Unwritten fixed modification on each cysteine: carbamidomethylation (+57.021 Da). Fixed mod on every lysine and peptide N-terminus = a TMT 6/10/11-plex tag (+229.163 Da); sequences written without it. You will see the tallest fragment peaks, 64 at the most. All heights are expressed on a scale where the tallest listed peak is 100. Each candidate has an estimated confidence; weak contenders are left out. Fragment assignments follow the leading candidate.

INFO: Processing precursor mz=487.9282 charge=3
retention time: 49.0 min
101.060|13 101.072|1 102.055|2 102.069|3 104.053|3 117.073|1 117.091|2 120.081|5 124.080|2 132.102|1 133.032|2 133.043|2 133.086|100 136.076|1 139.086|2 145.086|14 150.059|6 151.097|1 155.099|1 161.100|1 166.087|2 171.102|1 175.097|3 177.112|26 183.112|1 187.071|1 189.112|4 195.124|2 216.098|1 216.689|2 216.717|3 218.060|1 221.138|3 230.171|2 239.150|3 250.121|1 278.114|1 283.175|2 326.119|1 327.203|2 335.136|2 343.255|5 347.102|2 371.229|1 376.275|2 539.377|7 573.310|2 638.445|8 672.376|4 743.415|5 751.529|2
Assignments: 150.059 y(1) | 343.255 b(1) | 539.377 b(3) | 638.445 b(4) | 751.529 b(5) | 101.072 Imm-Q | 102.055 Imm-E | 104.053 Imm-M | 133.043 Imm-C(cam) | 230.171 tag ion
Candidate peptides:
- LPVVISQCGEM: 0.90
Mods: only the fixed ones | Theoretical neutral mass: 1460.7570 Da | Mass error: +3.9 ppm | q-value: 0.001 | From protein: Peptidyl-prolyl cis-trans isomerase (Ppih, A6JZN2) | Residues: 167-177 | Protein's organism: Rattus norvegicus | Measured neutral mass: 1460.763 Da | Order taken from the database: P2-V3, S6-E10

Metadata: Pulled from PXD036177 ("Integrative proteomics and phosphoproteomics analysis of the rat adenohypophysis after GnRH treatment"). The origin of the sample is Rattus norvegicus. Experimental condition: material: adenohypophysis; multiplexed conditions: negative control and GnRH (gonadorelin) treated. The digest was prepared with trypsin. Measured on Q Exactive HF (HCD).